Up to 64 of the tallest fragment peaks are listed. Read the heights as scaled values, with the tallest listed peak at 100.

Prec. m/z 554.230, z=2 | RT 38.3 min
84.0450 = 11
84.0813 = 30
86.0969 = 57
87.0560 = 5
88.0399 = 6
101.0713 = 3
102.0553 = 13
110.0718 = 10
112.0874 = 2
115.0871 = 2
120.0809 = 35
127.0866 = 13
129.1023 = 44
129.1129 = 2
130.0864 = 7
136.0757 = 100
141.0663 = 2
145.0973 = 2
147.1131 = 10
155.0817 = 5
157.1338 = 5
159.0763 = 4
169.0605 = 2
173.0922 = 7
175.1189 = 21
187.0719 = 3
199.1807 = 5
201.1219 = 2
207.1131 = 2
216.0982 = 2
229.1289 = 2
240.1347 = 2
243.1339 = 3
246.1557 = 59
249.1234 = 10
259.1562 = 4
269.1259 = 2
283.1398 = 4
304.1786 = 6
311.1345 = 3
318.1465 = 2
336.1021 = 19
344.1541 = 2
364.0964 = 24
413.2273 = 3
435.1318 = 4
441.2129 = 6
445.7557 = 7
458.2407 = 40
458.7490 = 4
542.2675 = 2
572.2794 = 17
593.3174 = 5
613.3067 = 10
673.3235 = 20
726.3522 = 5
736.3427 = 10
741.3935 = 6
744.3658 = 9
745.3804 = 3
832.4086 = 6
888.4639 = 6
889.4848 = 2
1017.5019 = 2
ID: C(+39.99)GYATNPDAR
P(correct): 70%
Runners-up: nothing close
Measured neutral mass: 1106.445 Da
Peaks accounted for:
ion	m/z
y1	175.1189
y2	246.1557
y4	458.2407
y5	572.2794
y6	673.3235
y7	744.3658
b3	364.0964
b4	435.1318
y2-NH3	229.1289
y3-NH3	344.1541
y4-NH3	441.2129
y7-H2O	726.3522
a3	336.1021
internal-AT-CO	145.0973
internal-AT-H2O	155.0817
internal-DA-CO	159.0763
internal-AT	173.0922
internal-DA	187.0719
internal-TN	216.0982
imm N	87.0560
imm D	88.0399
imm R-NH3	112.0874
imm R	129.1129
imm Y	136.0757

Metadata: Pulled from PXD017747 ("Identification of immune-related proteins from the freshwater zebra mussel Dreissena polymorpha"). This sample is of Dreissena polymorpha origin. The proteins had been digested by trypsin. Instrument | Q Exactive HF.